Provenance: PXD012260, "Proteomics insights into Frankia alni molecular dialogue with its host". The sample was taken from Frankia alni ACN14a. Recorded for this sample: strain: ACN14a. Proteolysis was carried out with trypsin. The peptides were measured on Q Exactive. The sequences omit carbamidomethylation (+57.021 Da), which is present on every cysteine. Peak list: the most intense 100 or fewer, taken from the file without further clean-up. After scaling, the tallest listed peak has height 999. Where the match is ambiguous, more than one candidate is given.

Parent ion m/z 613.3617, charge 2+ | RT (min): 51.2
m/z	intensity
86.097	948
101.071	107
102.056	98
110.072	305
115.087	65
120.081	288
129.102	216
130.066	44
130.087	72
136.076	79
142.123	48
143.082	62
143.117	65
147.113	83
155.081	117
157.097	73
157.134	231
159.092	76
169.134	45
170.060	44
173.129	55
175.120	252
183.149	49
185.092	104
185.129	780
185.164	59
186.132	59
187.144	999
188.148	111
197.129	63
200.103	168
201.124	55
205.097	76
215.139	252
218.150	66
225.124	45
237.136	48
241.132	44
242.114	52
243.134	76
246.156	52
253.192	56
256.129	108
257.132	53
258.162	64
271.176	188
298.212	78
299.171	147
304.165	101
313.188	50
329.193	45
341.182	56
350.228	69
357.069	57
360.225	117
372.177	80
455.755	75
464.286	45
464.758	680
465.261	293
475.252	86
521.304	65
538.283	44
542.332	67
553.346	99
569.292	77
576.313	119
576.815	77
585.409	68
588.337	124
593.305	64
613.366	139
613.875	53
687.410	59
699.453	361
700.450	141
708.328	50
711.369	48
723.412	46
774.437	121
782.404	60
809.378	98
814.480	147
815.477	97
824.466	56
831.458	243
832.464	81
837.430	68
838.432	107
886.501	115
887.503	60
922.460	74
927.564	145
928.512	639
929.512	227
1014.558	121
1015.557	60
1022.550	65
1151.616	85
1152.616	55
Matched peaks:
* 147.113 = y1
* 218.150 = y2
* 360.225 = y4
* 475.252 = y5
* 588.337 = y6
* 687.410 = y7
* 774.437 = y8
* 831.458 = y9
* 928.512 = y10
* 464.758 = y10++
* 521.304 = y11++
* 185.129 = b2
* 298.212 = b3
* 129.102 = y1-H2O
* 130.087 = y1-NH3
* 201.124 = y2-NH3
* 271.176 = y3-H2O
* 455.755 = y10-H2O++
* 157.134 = a2
* 613.366 = parent++
* 242.114 = int. PGS
* 341.182 = int. PGSV
* 569.292 = int. PGSVLD
* 86.097 = immonium L/I
* 186.132 = b2 13C
* 465.261 = y10++ 13C
* 832.464 = y9 13C
* 929.512 = y10 13C
Potential peptides:
  LALPGSVLDAAAK (99%)
Modified residues: none
Elemental formula: C55H96N14O17
Calculated monoisotopic mass: 1224.7078 Da
Cleavages seen: 10 of 12
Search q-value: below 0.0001
From protein: Oxidoreductase, NAD(P)-binding domain (FRAAL1839, Q0RPP1)
Taxon: Frankia alni
Measured neutral mass: 1224.709 Da
Stretches of unproven order: L1-A2
Probably co-isolated: TIEIEVHQADDLLIAR [z=3] - y1 175.120, b2 215.139, y2 246.156, y5 585.409, y8 886.501, y9 1014.558, y10 1151.616